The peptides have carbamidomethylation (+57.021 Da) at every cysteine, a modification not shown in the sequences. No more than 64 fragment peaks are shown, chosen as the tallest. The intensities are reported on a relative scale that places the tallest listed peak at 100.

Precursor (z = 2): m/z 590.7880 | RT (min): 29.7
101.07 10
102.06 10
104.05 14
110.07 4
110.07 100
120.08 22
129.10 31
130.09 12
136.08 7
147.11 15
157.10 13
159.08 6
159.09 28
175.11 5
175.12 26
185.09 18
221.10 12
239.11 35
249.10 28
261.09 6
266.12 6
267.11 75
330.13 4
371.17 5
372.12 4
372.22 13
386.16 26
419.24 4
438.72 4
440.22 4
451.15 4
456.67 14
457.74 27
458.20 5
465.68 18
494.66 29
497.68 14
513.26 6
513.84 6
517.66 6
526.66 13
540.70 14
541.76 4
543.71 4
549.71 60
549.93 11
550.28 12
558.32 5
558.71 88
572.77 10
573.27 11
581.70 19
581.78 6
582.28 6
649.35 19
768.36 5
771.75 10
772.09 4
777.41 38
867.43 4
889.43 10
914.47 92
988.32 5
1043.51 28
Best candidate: HEHQVMLMR
Confidence: 99%
Modifications: none; Formula: C49H81N17O13S2; Precursor mass error: -2.3 ppm; From protein: Non-POU domain-containing octamer-binding protein (Nono, Q99K48); Protein positions: 307-315; Organism: Mus musculus; Order not fixed by the main ion series: L7-M8
Explained peaks: 110.07 imm. H; 914.47 y7; 267.11 b2; 777.41 y6; 239.11 a2; 249.10 b2-18; 1043.51 y8; 457.74 y7(2+); 175.12 y1; 386.16 b3-18; 649.35 y5; 104.05 imm. M; 550.28 y4; 101.07 imm. Q; 102.06 imm. E; 582.28 precursor-17(2+); 513.26 y8-18(2+); 266.12 internal-HQ; 581.78 precursor-18(2+); 419.24 y3

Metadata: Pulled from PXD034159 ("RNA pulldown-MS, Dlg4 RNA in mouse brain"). Derived from Mus musculus. Digestion: trypsin. The mass spectrometer used for acquisition was Q Exactive HF.